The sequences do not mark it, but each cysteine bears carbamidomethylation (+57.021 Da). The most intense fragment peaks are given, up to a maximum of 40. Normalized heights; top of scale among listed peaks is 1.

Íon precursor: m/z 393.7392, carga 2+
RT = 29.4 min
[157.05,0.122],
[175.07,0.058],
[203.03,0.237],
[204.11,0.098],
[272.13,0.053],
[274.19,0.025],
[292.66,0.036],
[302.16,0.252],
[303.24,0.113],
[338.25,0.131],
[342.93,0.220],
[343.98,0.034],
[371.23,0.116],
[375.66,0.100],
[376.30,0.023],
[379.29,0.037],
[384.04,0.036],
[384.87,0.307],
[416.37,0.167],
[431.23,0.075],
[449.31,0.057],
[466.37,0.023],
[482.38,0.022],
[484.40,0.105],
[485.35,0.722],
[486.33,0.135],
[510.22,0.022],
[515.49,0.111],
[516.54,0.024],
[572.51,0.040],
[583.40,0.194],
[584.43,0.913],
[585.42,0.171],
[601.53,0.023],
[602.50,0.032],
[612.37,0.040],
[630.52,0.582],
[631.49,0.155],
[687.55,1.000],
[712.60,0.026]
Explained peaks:
416.37 y4
515.49 y5 +V
630.52 y6 +D
687.55 y7 +G
157.05 b2 +VG
272.13 b3 +D
371.23 b4 +V
484.40 b5 +L
583.40 b6 +V
466.37 b5-H2O
384.87 p-H2O++
516.54 y5 13C
631.49 y6 13C
Best hit: VGDVLVGK
Assignment confidence: 99%
PTMs: none; Molecular formula: C35H63N9O11; Calculated monoisotopic mass: 785.4647 Da; Intensity explained: 45%; Cleavages seen: 6 of 7; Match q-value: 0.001; Protein: DNA-directed RNA polymerase subunit beta (rpoB, Q6MRX6); Stretches of unproven order: G7-K8

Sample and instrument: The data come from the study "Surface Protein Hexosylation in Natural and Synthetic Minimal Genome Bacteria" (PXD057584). The study's record names Mycoplasmoides genitalium G37 and Mycoplasma mycoides subsp. capri str. GM12. Sample conditions: strain: JCVI-Syn3A; material: membrane-enriched cell fraction; genotype: synthetic minimal genome; medium: SP4 medium with 3 mg/mL maltose; time: stationary phase; extract: trypsin/Lys-C digest, C18 cleanup. Proteins were cut into peptides with trypsin. The mass spectrometer used for acquisition was LTQ Orbitrap Velos Pro. Expect fragment mass errors of up to 0.5 m/z.